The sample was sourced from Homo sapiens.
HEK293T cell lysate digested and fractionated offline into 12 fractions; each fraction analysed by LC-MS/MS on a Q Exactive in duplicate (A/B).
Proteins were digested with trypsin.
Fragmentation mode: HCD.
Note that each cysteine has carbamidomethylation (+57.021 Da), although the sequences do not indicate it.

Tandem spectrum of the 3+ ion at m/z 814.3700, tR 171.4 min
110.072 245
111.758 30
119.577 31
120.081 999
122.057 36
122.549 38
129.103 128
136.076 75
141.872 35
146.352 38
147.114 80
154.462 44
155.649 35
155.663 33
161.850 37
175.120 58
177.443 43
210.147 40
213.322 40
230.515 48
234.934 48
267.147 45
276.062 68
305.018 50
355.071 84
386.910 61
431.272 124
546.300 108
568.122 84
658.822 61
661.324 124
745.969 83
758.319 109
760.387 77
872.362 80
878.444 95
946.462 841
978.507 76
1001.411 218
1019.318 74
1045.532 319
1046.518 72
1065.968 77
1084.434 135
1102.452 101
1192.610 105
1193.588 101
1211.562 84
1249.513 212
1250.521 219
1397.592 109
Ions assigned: 147.114 (y1 +K); 431.272 (y4 +GAR); 546.300 (y5 +D); 661.324 (y6 +D); 760.387 (y7 +V); 946.462 (y9 +GE); 1045.532 (y10 +V); 1192.610 (y11 +F); 758.319 (b7); 872.362 (b8 +N); 1001.411 (b9 +E); 1102.452 (b10 +T); 1249.513 (b11 +F); 129.103 (y1-H2O); 1084.434 (b10-H2O); 110.072 (Imm-H); 120.081 (Imm-F); 136.076 (Imm-Y); 1250.521 (b11 iso1)
Assignment: N[+0.9840]GYHGDLNETFFVGEVDDGARK
Assignment confidence: confident
Modifications: deamidation on N1; Elemental formula: C106H153N29O38; Theoretical neutral mass: 2440.0931 Da; Precursor mass error: -2.0 ppm; Backbone bonds with an ion: 12 of 21; Protein match: Methionine aminopeptidase 1 (METAP1, P53582); Protein positions: 226-247